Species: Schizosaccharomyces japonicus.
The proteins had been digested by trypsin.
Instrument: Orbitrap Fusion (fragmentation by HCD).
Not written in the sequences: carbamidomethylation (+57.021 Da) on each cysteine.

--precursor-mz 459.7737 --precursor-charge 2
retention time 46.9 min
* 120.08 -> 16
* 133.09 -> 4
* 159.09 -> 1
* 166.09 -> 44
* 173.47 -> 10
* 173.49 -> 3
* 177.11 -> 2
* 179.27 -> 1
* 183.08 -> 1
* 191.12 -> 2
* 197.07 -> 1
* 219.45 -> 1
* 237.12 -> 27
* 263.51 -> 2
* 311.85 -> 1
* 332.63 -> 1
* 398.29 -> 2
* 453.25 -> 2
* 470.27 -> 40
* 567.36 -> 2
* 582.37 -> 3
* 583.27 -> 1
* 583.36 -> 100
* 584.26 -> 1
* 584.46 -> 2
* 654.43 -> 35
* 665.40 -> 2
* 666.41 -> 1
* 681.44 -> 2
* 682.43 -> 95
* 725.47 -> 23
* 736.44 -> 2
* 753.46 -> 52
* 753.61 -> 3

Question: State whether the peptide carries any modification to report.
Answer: None.

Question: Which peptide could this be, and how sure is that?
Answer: RVVDLVAF [secure, 98%]

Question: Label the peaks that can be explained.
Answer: 166.09 y1 +F | 237.12 y2 +A | 470.27 b4 | 583.36 b5 +L | 682.43 b6 +V | 753.46 b7 +A | 453.25 b4-NH3 | 665.40 b6-NH3 | 736.44 b7-NH3 | 654.43 a6 | 725.47 a7 | 120.08 imm F

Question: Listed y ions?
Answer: y1 and y2.

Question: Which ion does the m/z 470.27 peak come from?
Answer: The ion b4 accounts for m/z 470.27: the first 4 residues (RVVD), charge 1+.

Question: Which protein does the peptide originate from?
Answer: Glyceraldehyde-3-phosphate dehydrogenase (SJAG_06621, T0S2Y8), residues 323 to 330; it is shared, with other genes numbering 1.

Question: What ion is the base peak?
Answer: Assignment for m/z 583.36: b5, i.e. the first 5 residues (RVVDL), charge 1+.